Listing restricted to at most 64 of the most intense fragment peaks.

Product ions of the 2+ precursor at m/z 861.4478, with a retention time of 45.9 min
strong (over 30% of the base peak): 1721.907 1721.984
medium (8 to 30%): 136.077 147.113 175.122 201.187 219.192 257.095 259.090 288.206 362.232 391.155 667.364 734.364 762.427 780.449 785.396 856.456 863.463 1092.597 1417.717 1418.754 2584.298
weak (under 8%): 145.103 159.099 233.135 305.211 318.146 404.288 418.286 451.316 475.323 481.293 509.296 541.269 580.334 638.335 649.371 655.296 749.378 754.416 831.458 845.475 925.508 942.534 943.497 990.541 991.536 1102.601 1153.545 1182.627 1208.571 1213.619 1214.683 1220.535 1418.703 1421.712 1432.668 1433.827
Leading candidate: (itraq8)-GFASIPEAIEDIR (confidence 99%)
Mods: an iTRAQ 8-plex tag on the N-terminus | Precursor mass error: -28.6 ppm | Measured neutral mass: 1720.881 Da | Residues whose order the peaks leave open: P6-D11
Explained peaks: 288.206 -> y2, 780.449 -> b5, 762.427 -> b5-H2O, 667.364 -> b4, 175.122 -> y1, 362.232 -> b1, 1213.619 -> y11, 305.211 -> intact tag, 580.334 -> b3, 509.296 -> b2

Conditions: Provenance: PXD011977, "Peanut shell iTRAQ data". The sample is from Arachis hypogaea. Sample conditions: run type: fraction series; material: shell; extract: high-pH reversed-phase peptide fraction; itraq channels: mixed treatment conditions. Cleavage enzyme: trypsin. Measured on TripleTOF 5600.